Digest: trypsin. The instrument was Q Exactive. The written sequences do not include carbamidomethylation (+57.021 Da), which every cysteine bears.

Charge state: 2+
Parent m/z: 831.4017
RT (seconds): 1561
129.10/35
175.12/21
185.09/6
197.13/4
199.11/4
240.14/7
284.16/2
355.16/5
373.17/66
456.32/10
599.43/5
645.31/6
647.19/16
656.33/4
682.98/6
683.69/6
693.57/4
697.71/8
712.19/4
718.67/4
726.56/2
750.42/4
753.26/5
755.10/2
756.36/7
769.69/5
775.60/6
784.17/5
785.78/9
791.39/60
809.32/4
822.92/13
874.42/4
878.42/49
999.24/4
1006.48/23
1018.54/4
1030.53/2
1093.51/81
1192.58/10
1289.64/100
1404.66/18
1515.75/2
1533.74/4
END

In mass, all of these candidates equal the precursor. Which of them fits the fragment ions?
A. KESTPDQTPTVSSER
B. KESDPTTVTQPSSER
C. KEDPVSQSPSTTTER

The answer is C, KEDPVSQSPSTTTER.

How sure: near certain
Interpreted peaks:
  175.12 y1
  185.09 int. SP
  197.13 int. PV
  240.14 b2-H2O
  284.16 int. PVS
  355.16 b3-H2O
  373.17 b3
  656.33 b6
  791.39 y7
  878.42 y8
  1006.48 y9
  1093.51 y10
  1192.58 y11
  1289.64 y12
  1404.66 y13